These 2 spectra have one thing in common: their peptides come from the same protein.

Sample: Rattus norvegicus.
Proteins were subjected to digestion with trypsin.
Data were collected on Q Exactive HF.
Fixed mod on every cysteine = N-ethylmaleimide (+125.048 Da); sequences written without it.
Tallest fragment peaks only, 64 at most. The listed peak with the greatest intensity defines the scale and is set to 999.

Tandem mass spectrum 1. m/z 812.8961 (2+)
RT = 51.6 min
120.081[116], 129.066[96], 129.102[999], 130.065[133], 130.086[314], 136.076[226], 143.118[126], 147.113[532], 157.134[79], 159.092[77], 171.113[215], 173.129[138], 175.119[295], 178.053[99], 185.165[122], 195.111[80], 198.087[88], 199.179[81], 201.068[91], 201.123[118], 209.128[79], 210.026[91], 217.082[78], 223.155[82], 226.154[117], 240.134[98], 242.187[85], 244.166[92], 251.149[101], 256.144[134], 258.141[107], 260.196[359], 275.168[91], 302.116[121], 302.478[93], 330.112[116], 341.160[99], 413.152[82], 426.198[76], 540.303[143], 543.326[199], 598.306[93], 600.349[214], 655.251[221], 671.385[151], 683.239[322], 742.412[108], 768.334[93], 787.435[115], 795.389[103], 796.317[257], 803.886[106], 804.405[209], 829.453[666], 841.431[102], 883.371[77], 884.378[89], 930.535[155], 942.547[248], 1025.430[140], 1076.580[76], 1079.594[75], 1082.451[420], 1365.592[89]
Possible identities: {"CTTDHISAAGPWLK": 0.99}
What each peak is: 147.113 y1, 260.196 y2, 543.326 y4, 600.349 y5, 671.385 y6, 742.412 y7, 829.453 y8, 942.547 y9, 1079.594 y10, 540.303 y10 2+, 330.112 b2, 683.239 b5, 796.317 b6, 883.371 b7, 1025.430 b9, 1082.451 b10, 1365.592 b12, 129.102 y1-H2O, 130.086 y1-NH3, 242.187 y2-H2O, 413.152 b3-H2O, 201.068 a1, 302.116 a2, 655.251 a5, 768.334 a6, 803.886 prec-H2O 2+, 129.066 int AG, 173.129 int IS-CO, 201.123 int IS, 217.082 int TD, 223.155 int HI-CO, 251.149 int HI, 341.160 int GPW, 159.092 imm W

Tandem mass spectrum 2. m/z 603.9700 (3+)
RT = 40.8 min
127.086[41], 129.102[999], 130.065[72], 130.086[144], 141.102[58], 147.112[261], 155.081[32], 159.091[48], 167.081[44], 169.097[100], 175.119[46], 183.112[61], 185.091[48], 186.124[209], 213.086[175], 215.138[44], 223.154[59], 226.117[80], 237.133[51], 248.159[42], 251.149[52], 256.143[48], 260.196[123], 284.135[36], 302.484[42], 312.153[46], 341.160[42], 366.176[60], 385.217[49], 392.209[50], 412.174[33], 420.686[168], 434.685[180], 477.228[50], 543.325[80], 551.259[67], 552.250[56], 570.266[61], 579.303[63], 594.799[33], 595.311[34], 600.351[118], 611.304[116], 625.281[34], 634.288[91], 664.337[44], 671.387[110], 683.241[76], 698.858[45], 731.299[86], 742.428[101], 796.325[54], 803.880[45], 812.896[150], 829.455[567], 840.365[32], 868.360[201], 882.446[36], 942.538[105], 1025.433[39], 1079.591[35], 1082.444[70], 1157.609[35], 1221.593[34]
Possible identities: {"GKCTTDHISAAGPWLK": 0.99}
What each peak is: 147.112 y1, 260.196 y2, 543.325 y4, 600.351 y5, 671.387 y6, 742.428 y7, 829.455 y8, 942.538 y9, 1079.591 y10, 698.858 y13 2+, 812.896 y14 2+, 186.124 b2, 731.299 b6, 868.360 b7, 434.685 b7 2+, 570.266 b10 2+, 634.288 b12 2+, 129.102 y1-H2O, 130.086 y1-NH3, 803.880 y14-H2O 2+, 169.097 b2-NH3, 625.281 b12-H2O 2+, 840.365 a7, 127.086 int GP-CO, 155.081 int GP, 223.154 int HI-CO, 226.117 int AGP, 251.149 int HI, 341.160 int GPW, 366.176 int DHI, 159.091 imm W

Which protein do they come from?
Aconitate hydratase, mitochondrial (Aco2, Q9ER34).

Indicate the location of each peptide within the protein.
GKCTTDHISAAGPWLK (590-605), CTTDHISAAGPWLK (592-605).

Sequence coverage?
covered=16; length=780 residues; coverage=2%